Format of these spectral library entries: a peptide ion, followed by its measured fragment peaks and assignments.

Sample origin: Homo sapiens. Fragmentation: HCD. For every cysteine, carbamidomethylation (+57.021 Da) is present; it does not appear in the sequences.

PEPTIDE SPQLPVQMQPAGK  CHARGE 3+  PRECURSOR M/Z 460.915
120.081 : 172
129.102 : 294 = y1-H2O
136.076 : 65
147.113 : 129 = y1
169.133 : 63
171.077 : 302
171.149 : 121
175.119 : 172
186.124 : 109 = y2-H2O
204.134 : 357 = y2
219.080 : 174
226.118 : 358 = internal PQ
260.106 : 138 = internal QM
262.149 : 63
275.171 : 168 = y3
295.140 : 143 = b3-H2O
317.218 : 65
339.203 : 182 = internal PQL
341.018 : 173
354.214 : 115 = y4-H2O
359.028 : 398
372.224 : 999 = y4
398.243 : 108
400.230 : 118
408.223 : 123 = b4-H2O
413.748 : 63
426.234 : 638 = b4
429.089 : 168
482.269 : 109
483.257 : 200 = y5-NH3
505.279 : 65 = b5-H2O
523.286 : 394 = b5
534.811 : 138
592.326 : 261
622.359 : 231 = b6
631.321 : 325 = y6
673.420 : 172
742.359 : 160 = y7-NH3
750.418 : 149 = b7
759.381 : 67 = y7
Confidence: very high